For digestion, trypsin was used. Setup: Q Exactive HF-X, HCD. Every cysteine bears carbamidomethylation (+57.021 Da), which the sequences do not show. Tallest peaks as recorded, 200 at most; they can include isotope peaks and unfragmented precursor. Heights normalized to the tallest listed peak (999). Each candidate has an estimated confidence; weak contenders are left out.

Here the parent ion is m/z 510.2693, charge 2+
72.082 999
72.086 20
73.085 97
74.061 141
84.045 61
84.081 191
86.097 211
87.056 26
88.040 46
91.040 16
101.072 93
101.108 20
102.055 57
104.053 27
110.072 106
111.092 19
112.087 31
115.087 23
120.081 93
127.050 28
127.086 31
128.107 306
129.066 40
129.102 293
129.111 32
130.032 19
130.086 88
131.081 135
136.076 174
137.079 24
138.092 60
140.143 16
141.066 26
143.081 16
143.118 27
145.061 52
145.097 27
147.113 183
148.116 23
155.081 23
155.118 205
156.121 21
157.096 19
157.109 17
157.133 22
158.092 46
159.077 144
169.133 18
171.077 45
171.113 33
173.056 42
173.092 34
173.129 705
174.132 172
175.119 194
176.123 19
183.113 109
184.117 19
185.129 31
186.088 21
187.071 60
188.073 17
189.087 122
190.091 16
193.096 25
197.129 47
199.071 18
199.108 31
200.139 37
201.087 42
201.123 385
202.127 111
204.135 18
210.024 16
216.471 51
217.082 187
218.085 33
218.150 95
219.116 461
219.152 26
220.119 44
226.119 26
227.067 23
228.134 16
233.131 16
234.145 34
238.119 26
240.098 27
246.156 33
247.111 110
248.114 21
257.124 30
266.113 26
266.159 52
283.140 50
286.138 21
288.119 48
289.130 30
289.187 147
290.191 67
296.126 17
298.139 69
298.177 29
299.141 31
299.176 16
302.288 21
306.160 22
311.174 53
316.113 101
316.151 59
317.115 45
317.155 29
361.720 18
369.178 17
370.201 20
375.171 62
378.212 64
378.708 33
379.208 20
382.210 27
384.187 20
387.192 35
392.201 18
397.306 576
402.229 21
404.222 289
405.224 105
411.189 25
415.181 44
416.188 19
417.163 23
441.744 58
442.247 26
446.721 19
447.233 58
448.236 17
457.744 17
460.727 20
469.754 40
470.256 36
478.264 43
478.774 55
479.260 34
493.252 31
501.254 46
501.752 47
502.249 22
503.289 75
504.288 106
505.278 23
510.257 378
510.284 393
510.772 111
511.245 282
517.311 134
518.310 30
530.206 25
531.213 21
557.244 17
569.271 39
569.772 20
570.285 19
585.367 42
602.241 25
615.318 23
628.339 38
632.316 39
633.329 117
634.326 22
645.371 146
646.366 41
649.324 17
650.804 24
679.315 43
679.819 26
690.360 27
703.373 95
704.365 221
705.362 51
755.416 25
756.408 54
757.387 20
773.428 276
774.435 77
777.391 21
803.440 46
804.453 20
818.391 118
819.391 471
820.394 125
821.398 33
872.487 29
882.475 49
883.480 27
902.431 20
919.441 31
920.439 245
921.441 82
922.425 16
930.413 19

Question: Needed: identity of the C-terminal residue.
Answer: Arginine, symbol R.

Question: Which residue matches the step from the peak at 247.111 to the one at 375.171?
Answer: Observed 128.060, residue mass 128.059, matched to glutamine (Q).

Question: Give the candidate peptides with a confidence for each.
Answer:
#1 M[Oxidation]VQQLGTAR	firm

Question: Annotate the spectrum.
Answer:
175.119 → y1
246.156 → y2
404.222 → y4
517.311 → y5
645.371 → y6
773.428 → y7
247.111 → b2
375.171 → b3
157.109 → y1-18
158.092 → y1-17
628.339 → y6-17
755.416 → y7-18
756.408 → y7-17
378.212 → y7-18(2+)
378.708 → y7-17(2+)
183.113 → b2-64
311.174 → b3-64
219.116 → a2
501.752 → prec-17(2+)
72.082 → imm(V)
74.061 → imm(T)
84.045 → imm(Q-17)
86.097 → imm(L/I)
101.072 → imm(Q)
104.053 → imm(M)
112.087 → imm(R-17)
73.085 → imm(V) iso1
176.123 → y1 iso1
184.117 → b2-64 iso1
220.119 → a2 iso1
248.114 → b2 iso1
379.208 → y7-17(2+) iso1
405.224 → y4 iso1
518.310 → y5 iso1
774.435 → y7 iso1
Probably mixed in: VTDAEVDAAK, charge 2, m/z 509.76; its peaks: y1 147.113, b2 201.123, y2 218.150, y3 289.187, b3 316.151, y8 818.391, y9 919.441